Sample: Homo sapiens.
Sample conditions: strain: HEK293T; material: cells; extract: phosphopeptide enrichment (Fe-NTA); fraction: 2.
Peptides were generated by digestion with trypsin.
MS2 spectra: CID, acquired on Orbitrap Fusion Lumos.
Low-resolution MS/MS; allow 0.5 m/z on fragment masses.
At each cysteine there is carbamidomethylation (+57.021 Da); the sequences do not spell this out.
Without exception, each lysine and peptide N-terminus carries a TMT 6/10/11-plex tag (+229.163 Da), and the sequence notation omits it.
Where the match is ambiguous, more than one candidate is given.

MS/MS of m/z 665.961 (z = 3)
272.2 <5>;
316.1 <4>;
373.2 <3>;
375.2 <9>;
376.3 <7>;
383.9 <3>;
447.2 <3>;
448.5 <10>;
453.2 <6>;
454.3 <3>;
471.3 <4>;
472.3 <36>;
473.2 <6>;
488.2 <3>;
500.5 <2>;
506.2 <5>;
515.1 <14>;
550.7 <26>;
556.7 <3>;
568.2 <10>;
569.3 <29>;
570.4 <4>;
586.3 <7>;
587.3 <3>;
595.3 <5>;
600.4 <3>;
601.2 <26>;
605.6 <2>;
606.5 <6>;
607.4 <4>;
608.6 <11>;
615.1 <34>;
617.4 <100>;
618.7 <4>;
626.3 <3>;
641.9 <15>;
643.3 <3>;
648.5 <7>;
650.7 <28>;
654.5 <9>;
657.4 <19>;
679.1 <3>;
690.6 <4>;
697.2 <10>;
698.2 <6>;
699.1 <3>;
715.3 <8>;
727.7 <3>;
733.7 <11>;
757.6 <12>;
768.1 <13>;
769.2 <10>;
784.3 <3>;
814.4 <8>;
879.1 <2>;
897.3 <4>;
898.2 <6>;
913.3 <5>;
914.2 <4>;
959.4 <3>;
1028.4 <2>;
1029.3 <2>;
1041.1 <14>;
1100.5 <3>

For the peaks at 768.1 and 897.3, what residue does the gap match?
The gap comes to 129.2. The residue that fits is glutamate (E), residue mass 129.0.

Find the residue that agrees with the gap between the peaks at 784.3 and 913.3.
That is a gap of 129.0, so it matches glutamate (E) (residue mass 129.0).

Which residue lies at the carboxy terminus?
Arginine, symbol R.

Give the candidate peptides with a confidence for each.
{"IQDPTEDAEAEDT(ph)PR": "99%"}

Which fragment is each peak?
mz,ion
615.1,b9++
569.3,b3-NH3+
650.7,b10++
550.7,b8++
657.4,y11++
515.1,b7++
768.1,y6+
608.6,y11-H3PO4++
697.2,y5+
568.2,y4+
715.3,b11++
586.3,b3+
698.2,y5+ iso1
272.2,y2+
913.3,b6+
897.3,y7+
471.3,b2+
570.4,b3-NH3+ iso1
784.3,b5+
587.3,b3+ iso1
1028.4,b7+

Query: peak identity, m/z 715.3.
m/z 715.3 is identified as b11++, representing the first 11 residues (IQDPTEDAEAE), charge 2+.